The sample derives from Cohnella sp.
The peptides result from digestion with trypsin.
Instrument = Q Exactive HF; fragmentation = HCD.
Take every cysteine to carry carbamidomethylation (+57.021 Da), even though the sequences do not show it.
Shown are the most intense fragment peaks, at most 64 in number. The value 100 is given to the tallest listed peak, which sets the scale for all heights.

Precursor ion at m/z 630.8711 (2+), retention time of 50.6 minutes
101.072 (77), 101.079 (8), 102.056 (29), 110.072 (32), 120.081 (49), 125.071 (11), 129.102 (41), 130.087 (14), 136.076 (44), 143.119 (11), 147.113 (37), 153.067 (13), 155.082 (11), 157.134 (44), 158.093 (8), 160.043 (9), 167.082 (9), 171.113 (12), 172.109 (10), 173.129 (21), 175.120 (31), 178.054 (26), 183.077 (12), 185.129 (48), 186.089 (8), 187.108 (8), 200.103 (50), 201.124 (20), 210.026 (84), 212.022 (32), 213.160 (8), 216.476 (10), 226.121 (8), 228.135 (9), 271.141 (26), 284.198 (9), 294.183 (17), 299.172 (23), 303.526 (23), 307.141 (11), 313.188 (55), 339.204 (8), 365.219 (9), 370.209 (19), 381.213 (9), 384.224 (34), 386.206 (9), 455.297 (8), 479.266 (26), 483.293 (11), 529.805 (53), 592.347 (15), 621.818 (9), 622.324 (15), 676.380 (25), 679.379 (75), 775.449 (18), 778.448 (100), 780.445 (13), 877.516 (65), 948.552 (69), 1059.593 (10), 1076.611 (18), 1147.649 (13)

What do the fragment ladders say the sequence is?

The precursor m/z of 630.8711 at charge 2+ translates to a neutral mass of 1259.728 Da.

Reading from the C-terminal end, the y series starts at water plus a proton (19.018):
y1 147.113: +128.095 = K
y2 294.183: +147.070 = F
y3 365.219: +71.036 = A
y4 479.266: +114.047 = N
y5 592.347: +113.081 = L/I
y6 679.379: +87.032 = S
y7 778.448: +99.069 = V
y8 877.516: +99.068 = V
y9 948.552: +71.036 = A
y10 1076.611: +128.059 = Q
y11 1147.649: +71.038 = A
Mass difference, last y ion to MH+: 113.09 = L/I

b series | from N-terminus | start H+ (1.007):
b2 185.129: +184.122 = a gap consistent with A + L/I
b3 313.188: +128.059 = Q
b4 384.224: +71.036 = A
b5 483.293: +99.069 = V

The spectrum is assigned to IAQAVVSINAFK, calculated mass 1259.724 Da. The masses do not tell L from I, so that choice is not read from the ladders.

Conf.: 0.99
Peaks accounted for:
101.072,immonium Q
120.081,immonium F
129.102,y1-H2O
130.087,y1-NH3
143.119,int AV-CO
147.113,y1
157.134,a2
158.093,int NA-CO
171.113,int AV
172.109,int AQ-CO
173.129,int SI-CO
185.129,b2
186.089,int NA
187.108,int VS
200.103,int AQ
201.124,int SI
228.135,int IN
271.141,int AQA
294.183,y2
299.172,int QAV
313.188,b3
365.219,y3
370.209,int AQAV
381.213,y7-NH3²⁺
384.224,b4
386.206,int SINA
455.297,a5
479.266,y4
483.293,b5
529.805,y10-H2O²⁺
592.347,y5
679.379,y6
778.448,y7
877.516,y8
948.552,y9
1059.593,y10-NH3
1076.611,y10
1147.649,y11